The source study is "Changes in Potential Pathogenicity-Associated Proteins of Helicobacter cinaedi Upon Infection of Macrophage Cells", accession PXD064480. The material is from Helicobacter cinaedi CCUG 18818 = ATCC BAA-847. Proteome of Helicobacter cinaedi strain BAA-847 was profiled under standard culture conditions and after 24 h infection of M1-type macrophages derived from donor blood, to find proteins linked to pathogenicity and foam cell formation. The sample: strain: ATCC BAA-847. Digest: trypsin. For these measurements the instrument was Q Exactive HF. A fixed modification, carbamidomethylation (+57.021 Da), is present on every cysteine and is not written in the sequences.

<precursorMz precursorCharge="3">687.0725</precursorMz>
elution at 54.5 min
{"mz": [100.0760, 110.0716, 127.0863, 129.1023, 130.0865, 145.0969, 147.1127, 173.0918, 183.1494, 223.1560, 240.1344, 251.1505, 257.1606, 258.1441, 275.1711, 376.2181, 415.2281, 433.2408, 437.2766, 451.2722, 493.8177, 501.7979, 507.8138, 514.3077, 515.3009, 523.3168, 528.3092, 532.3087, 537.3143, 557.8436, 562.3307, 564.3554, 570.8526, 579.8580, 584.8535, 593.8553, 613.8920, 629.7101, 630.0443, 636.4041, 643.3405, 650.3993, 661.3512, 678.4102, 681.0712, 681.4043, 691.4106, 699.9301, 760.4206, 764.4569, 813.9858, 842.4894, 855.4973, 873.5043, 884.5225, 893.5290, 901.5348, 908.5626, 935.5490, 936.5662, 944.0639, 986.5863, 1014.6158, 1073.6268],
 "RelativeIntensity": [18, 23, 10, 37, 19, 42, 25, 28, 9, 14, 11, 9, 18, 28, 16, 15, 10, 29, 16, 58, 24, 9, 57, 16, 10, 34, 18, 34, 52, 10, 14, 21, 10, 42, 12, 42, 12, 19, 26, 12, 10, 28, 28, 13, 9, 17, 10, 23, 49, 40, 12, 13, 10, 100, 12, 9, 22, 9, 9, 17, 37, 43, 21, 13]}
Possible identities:
- ATPIRKPTAHILVEVGTQK, near certain
Modifications: none
Monoisotopic mass: 2058.1950 Da
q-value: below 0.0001
From protein: Large ribosomal subunit protein uL22 (rplV, A0AAI8MLL1)
Observed mass: 2058.196 Da
Peak assignments: 110.0716 -> Imm-H | 129.1023 -> y_1-H2O | 130.0865 -> y_1-NH3 | 145.0969 -> a_2 | 147.1127 -> y_1 | 173.0918 -> b_2 | 223.1560 -> int. HI-CO | 251.1505 -> int. HI | 257.1606 -> y_2-H2O | 258.1441 -> y_2-NH3 | 275.1711 -> y_2 | 376.2181 -> y_3 | 415.2281 -> y_4-H2O | 433.2408 -> y_4 | 528.3092 -> b_10-H2O++ | 532.3087 -> y_5 | 537.3143 -> b_10++ | 562.3307 -> y_10++ | 584.8535 -> b_11-H2O++ | 593.8553 -> b_11++ | 629.7101 -> y_17+++ | 630.0443 -> y_17+++ isotope | 643.3405 -> y_6-H2O | 650.3993 -> b_12++ | 661.3512 -> y_6 | 681.0712 -> p-H2O+++ | 681.4043 -> p-H2O+++ isotope | 699.9301 -> b_13++ | 760.4206 -> y_7 | 764.4569 -> b_14++ | 813.9858 -> b_15++ | 855.4973 -> y_8-H2O | 873.5043 -> y_8 | 908.5626 -> a_9 | 935.5490 -> y_17-NH3++ | 936.5662 -> b_9 | 944.0639 -> y_17++ | 986.5863 -> y_9 | 1073.6268 -> b_10